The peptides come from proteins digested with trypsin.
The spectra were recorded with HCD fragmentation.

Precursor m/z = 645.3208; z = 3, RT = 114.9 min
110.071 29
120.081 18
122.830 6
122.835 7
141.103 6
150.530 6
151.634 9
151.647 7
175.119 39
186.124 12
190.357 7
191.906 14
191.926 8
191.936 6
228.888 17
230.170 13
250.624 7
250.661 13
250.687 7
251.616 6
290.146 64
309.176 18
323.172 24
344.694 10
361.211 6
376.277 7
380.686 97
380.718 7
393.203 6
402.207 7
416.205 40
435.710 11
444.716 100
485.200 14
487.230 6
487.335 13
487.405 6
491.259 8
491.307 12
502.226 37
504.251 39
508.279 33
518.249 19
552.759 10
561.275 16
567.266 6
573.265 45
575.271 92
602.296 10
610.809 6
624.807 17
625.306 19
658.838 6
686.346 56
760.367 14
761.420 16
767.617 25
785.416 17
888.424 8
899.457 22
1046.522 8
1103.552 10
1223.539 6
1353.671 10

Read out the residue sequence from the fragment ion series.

Neutral mass 1932.941 Da (precursor m/z 645.3208, 3+).

The y ions, taken from the C-terminus, build up from water plus a proton (19.018):
y1 175.119: +156.101 = R
y2 290.146: +115.027 = D
y4 502.226: +212.080 = a gap that could be D + P
y5 573.265: +71.039 = A
y6 686.346: +113.081 = L/I
y7 785.416: +99.070 = V
y8 899.457: +114.041 = N
y9 1046.522: +147.065 = F
y10 1103.552: +57.030 = G
From: last y ion; to: whole peptide (MH+); difference: 830.40 = residues not identified by this step

Stepping through the b ions from the N-terminus, beginning from a proton (1.007):
b1 361.211: +360.204 = M with the terminal +229.16
b2 508.279: +147.068 = F
b4 760.367: +252.088 = a gap that could be D + H
b(n) 888.424: +128.057 = a gap that could be Q, or A + G

b 760.367 plus y 1103.552 differs from the neutral mass plus two protons by 71.04 = A

From these steps alone: (tmt)-MF<252.088>AGFNVLA<212.080>DR. Mass does not tell L from I, so L stands for either.

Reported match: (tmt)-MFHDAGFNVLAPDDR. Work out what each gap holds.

Gap 252.088 -> HD (252.086)
Gap 212.080 -> PD (212.080)
Its calculated mass is 1932.936 Da, and the precursor gives 1932.941.

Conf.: 0.99
Marked peaks: b(6)^2+ at 444.72, b(4)^2+ at 380.69, b(8)^2+ at 575.27, y(2) at 290.15, y(6) at 686.35, y(5) at 573.27, b(5)^2+ at 416.21, y(1) at 175.12, y(4) at 502.23, b(2) at 508.28, imm. H at 110.07, b(3)^2+ at 323.17, y(8) at 899.46, b(7)^2+ at 518.25, b(9)^2+ isotope at 625.31, imm. F at 120.08, y(7) at 785.42, b(9)^2+ at 624.81, y(4)-NH3 at 485.20, b(4) at 760.37, intact tag at 230.17, b(6)-H2O^2+ at 435.71, y(10) at 1103.55, y(9) at 1046.52, b(6) at 888.42, b(1) at 361.21, y(4)^2+ at 251.62